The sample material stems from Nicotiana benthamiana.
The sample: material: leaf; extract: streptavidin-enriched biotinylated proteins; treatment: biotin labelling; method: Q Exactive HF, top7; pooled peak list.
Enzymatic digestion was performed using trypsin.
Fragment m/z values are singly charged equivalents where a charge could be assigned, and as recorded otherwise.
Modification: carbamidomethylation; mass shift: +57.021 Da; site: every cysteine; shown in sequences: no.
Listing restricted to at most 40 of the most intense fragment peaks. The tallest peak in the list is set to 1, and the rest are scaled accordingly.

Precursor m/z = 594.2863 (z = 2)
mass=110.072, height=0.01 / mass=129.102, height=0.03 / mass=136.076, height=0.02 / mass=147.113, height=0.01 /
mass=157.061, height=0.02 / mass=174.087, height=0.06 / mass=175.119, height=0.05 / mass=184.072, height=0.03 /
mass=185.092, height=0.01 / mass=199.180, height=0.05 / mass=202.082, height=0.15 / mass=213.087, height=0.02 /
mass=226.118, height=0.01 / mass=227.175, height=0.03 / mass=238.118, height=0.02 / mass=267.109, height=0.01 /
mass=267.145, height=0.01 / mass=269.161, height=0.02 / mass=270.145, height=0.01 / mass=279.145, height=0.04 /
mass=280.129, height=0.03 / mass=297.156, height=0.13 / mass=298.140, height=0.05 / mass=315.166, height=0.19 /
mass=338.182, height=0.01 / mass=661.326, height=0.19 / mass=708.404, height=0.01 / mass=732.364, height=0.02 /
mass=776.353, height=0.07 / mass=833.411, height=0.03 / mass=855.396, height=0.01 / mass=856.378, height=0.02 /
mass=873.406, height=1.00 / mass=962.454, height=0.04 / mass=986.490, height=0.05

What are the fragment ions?
a2 174.087, y1 175.119, b2-H2O 184.072, internal-PD-CO 185.092, b2 202.082, internal-PD 213.087, b3-H2O 297.156, b3-NH3 298.140, b3 315.166, y6 661.326, y7 776.353, y8-H2O 855.396, y8-NH3 856.378, y8 873.406, y9 986.490

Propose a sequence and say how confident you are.
NSLPDGSNVER
Certainty: high, 99%

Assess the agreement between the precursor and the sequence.
m/z calculated: 594.2862. Resulting error: +0.2 ppm.

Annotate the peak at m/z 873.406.
The peak at m/z 873.406 belongs to y8, i.e. the last 8 residues (PDGSNVER), charge 1+.